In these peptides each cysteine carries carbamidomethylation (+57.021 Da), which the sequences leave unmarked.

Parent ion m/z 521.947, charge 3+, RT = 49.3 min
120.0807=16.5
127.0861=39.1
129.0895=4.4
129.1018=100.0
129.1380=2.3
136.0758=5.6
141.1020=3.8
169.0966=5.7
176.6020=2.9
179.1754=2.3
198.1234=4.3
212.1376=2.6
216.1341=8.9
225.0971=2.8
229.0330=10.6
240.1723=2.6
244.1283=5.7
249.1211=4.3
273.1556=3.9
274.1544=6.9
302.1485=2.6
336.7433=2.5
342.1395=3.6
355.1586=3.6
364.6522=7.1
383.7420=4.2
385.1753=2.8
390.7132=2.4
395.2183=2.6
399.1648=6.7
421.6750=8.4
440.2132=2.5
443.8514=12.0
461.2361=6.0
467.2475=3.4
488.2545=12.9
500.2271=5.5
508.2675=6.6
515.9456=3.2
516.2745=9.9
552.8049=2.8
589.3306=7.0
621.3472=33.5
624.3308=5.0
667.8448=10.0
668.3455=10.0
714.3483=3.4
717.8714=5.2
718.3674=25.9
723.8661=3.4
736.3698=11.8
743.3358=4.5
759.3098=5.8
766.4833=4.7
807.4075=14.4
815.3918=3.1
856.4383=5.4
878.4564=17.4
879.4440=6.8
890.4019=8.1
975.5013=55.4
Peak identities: 508.2675 is y3 +RWF, 621.3472 is y4 +I, 736.3698 is y5 +D, 807.4075 is y6 +A, 878.4564 is y7 +A, 975.5013 is y8 +P, 488.2545 is y8^2, 624.3308 is y11^2 +GSK, 667.8448 is y12^2 +S, 718.3674 is y13^2 +T, 461.2361 is b5, 589.3306 is b6 +K, 212.1376 is b2-H2O, 515.9456 is prec-H2O^3, 516.2745 is prec-NH3^3, 141.1020 is internal PA-CO, 169.0966 is internal PA, 198.1234 is internal SK-H2O, 216.1341 is internal SK, 273.1556 is internal GSK, 355.1586 is internal PAAD, 120.0807 is F immonium, 668.3455 is y12^2 isotope
Top candidate: KTSGSKPAADIRWF (prob. 99%)
Modifications: none
Chemical formula: C71H110N20O20
Matched intensity: 47%
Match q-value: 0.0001
Species: Homo sapiens
Residues whose order the peaks leave open: G4-S5, R12-F14

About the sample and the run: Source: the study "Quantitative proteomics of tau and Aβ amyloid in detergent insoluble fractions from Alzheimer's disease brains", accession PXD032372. The specimen is from Homo sapiens. Recorded for this sample: material: frontal cortex; clinical group: Alzheimer's disease. Protease used: Lys-N. Setup: Orbitrap Eclipse, HCD.